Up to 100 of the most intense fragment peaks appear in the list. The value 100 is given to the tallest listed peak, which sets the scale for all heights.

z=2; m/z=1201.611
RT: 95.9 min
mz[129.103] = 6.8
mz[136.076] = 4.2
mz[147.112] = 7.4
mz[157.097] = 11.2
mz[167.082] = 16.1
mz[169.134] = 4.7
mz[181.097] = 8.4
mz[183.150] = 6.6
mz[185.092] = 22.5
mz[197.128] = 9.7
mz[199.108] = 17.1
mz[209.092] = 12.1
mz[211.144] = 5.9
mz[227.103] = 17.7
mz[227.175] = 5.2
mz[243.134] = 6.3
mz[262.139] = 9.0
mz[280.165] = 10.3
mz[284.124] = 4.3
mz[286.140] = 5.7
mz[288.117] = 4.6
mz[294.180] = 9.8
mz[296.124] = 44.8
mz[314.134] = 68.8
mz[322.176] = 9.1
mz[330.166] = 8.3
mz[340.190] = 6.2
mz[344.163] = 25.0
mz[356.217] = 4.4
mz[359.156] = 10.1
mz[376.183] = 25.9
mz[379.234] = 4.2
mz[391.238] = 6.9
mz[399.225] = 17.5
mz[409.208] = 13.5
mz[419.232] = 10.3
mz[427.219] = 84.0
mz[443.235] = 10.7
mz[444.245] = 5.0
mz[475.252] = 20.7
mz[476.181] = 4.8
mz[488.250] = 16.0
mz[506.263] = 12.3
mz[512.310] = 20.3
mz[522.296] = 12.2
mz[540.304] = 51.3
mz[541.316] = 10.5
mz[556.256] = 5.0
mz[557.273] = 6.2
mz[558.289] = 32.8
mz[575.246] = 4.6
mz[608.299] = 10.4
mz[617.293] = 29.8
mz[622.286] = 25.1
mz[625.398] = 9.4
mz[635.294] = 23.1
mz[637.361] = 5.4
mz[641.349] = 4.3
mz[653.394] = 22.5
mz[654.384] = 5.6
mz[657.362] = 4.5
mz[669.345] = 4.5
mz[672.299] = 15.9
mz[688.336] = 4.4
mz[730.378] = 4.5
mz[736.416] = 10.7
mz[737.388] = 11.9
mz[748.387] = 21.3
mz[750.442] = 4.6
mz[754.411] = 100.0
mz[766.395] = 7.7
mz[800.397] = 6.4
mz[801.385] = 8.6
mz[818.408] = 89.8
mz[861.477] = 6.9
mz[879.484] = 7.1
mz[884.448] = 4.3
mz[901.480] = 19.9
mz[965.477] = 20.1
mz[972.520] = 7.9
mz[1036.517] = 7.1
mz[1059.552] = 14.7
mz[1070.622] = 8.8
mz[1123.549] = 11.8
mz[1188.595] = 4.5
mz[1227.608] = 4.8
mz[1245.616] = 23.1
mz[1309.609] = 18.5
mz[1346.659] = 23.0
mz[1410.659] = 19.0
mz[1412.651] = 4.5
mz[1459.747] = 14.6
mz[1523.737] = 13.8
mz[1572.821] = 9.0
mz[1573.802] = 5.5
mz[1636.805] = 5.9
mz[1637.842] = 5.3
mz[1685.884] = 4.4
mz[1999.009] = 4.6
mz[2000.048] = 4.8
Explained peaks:
147.112	y1
262.139	y2
376.183	y3
475.252	y4
622.286	y5
818.408	y7
965.477	y8
1036.517	y9
1123.549	y10
1309.609	y12
1410.659	y13
1523.737	y14
1636.805	y15
227.103	b2
340.190	b3
766.395	b7
879.484	b8
129.103	y1-H2O
359.156	y3-NH3
558.289	y5-CH4SO
657.362	y6-CH4SO
754.411	y7-CH4SO
800.397	y7-H2O
801.385	y7-NH3
901.480	y8-CH4SO
972.520	y9-CH4SO
1059.552	y10-CH4SO
1188.595	y11-CH4SO
1245.616	y12-CH4SO
1346.659	y13-CH4SO
1459.747	y14-CH4SO
1572.821	y15-CH4SO
209.092	b2-H2O
322.176	b3-H2O
419.232	b4-H2O
506.263	b5-H2O
635.294	b6-H2O
748.387	b7-H2O
861.477	b8-H2O
199.108	a2
288.117	int TGE
296.124	int PSE-H2O
314.134	int PSE
330.166	int SEL
344.163	int PVM[+15.9949]
356.217	int ELL
427.219	int IPSE
443.235	int PVM[+15.9949]V
476.181	int M[+15.9949]VND
540.304	int PSELL
557.273	int PVM[+15.9949]VN
672.299	int PVM[+15.9949]VND
Proposed peptide: EPIPSELLLTGESAFPVM[+15.9949]VNDK 98%
Mods: oxidation on M18; Calculated monoisotopic mass: 2401.2087 Da; Cleavages seen: 15 of 21; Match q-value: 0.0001; Source protein: TRPM8 channel-associated factor 3 (Tcaf3, Q6QR59); Species: Mus musculus

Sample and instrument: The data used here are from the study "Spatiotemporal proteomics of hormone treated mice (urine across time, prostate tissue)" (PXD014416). Taxon: Mus musculus. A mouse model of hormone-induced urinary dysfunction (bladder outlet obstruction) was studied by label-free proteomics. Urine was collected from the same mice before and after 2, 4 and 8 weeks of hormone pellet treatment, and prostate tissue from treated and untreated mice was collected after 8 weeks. Experimental condition: material: prostate; treatment: untreated; time: 8 weeks. Digestion of the proteins employed trypsin. Measured on Q Exactive (HCD).